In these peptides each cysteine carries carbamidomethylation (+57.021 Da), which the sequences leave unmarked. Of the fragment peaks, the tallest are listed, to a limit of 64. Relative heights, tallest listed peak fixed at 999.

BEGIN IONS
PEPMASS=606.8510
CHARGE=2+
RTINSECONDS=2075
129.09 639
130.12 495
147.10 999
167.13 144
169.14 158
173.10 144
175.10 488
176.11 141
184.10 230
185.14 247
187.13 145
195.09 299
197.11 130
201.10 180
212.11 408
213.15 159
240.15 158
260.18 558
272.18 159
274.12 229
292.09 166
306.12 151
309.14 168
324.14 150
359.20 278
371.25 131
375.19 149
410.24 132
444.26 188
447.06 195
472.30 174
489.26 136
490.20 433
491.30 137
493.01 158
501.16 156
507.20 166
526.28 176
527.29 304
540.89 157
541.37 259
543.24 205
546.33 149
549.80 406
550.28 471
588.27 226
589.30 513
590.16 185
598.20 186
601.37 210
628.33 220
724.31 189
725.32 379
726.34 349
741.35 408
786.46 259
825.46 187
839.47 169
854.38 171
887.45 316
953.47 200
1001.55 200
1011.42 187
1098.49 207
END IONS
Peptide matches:
1) NPNTGKEIVIK (99%)
Mods: none
Elemental formula: C53H93N15O17
Precursor error: +0.0 ppm
Intensity explained: 42%
Species: Escherichia coli
Measured neutral mass: 1211.687 Da
Peak assignments:
y1-H2O+: 129.09
y1+: 147.10
a2+: 184.10
b2-NH3+: 195.09
b2+: 212.11
y2+: 260.18
b3-NH3+: 309.14
y3+: 359.20
b4-NH3+: 410.24
y8++: 444.26
y4+: 472.30
y10++: 550.28
y5+: 601.37
b7-NH3+: 724.31
b7+: 741.35
y7+: 786.46
b8+: 854.38
y8+: 887.45
b9+: 953.47
y9+: 1001.55
y10+: 1098.49

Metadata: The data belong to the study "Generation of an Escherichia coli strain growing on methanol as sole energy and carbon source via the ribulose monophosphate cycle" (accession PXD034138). Sample from Escherichia coli. Recorded for this sample: material: cells. The peptides result from digestion with trypsin. Which instrument? Orbitrap Fusion Lumos. MS2 resolution: low (0.5 m/z tolerance).